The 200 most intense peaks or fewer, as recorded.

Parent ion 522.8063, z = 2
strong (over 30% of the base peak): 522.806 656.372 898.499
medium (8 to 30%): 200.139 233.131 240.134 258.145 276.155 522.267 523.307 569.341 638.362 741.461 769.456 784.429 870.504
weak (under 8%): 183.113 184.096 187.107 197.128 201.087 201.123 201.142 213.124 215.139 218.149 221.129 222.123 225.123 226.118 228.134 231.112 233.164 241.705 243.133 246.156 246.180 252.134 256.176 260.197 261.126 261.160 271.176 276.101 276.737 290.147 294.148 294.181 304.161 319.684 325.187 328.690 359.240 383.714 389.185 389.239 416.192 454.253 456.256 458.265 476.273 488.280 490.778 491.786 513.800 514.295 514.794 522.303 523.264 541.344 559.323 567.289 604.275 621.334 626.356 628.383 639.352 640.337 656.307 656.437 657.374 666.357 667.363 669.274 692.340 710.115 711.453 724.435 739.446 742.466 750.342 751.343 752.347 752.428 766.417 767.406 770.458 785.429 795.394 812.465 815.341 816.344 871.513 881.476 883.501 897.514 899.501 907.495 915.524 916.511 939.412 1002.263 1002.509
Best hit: RVAELSLEK
Probability: 99%
Molecular formula: C45H81N13O15; Bonds covered: 6 of 8; From protein: Ribosomal silencing factor RsfS (rsfS, Q8KG28); Protein's organism: Chlorobaculum tepidum; Residues whose order the peaks leave open: R1-V2, A3-E4
Peak assignments: 522.806 -> parent²⁺; 656.372 -> b6; 898.499 -> b8; 769.456 -> b7; 741.461 -> a7; 258.145 -> y2-H2O; 523.307 -> parent²⁺ iso1; 870.504 -> a8; 638.362 -> b6-H2O; 276.155 -> y2; 569.341 -> b5; 456.256 -> b4; 657.374 -> b6 iso1; 899.501 -> b8 iso1; 513.800 -> parent-H2O²⁺; 514.295 -> parent-NH3²⁺; 458.265 -> y4-H2O; 201.123 -> internal LS; 639.352 -> b6-NH3; 871.513 -> a8 iso1; 881.476 -> b8-NH3; 319.684 -> b6-H2O²⁺; 389.239 -> y3; 770.458 -> b7 iso1; 541.344 -> a5; 742.466 -> a7 iso1; 328.690 -> b6²⁺; 752.428 -> b7-NH3; 476.273 -> y4; 514.794 -> parent-NH3²⁺ iso1; 183.113 -> internal LS-H2O; 243.133 -> internal EL; 256.176 -> b2; 215.139 -> internal EL-CO; 201.087 -> internal AE; 225.123 -> internal EL-H2O

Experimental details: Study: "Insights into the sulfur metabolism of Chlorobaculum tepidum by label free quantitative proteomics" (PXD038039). The sample was obtained from Chlorobaculum tepidum TLS. The sample: material: whole cell lysate; time: 40 hours post incubation. The digestion used trypsin. Frag. method: HCD.